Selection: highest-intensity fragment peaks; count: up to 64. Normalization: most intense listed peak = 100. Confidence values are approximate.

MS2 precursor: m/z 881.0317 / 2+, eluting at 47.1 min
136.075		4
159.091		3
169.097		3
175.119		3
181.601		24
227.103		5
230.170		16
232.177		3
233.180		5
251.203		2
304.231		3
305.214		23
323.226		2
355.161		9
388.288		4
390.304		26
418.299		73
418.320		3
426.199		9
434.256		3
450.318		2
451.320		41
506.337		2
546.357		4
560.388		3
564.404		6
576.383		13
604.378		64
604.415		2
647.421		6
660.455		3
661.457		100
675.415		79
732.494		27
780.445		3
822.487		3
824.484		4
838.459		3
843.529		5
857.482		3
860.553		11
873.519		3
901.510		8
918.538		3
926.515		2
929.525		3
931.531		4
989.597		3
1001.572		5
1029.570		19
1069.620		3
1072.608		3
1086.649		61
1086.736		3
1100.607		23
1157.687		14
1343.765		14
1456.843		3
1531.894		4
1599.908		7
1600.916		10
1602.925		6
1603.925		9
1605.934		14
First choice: [+304.2071]-LWAPEQAPLK[+304.2071] [99%]
Molecular formula: C71[13C]14H135N15[15N]4O20
Error: +0.4 ppm
Intensity explained: 79%
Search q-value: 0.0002
Termini: one end was not made by the enzyme
Fragment annotation: y1 451.32; y2 564.40; y3 661.46; y4 732.49; y5 860.55; y6 989.60; y7 1086.65; y8 1157.69; y9 1343.77; b1 418.30; b2 604.38; b3 675.42; b5 901.51; b6 1029.57; b7 1100.61; y5-NH3 843.53; y7-NH3 1069.62; a1 390.30; a2 576.38; a3 647.42; a5 873.52; a6 1001.57; a7 1072.61; internal-AP 169.10; internal-PE 227.10; internal-PEQ 355.16; internal-APEQ 426.20; imm W 159.09; cleaved tag 305.21

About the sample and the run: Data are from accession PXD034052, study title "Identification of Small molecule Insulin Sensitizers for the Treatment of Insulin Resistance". Source species: Mus musculus. Conditions of this sample: multiplex: pooled TMTpro-16plex channels of mixed experimental conditions. The proteins had been digested by trypsin. Fragment spectra were generated by HCD and measured on Orbitrap Eclipse.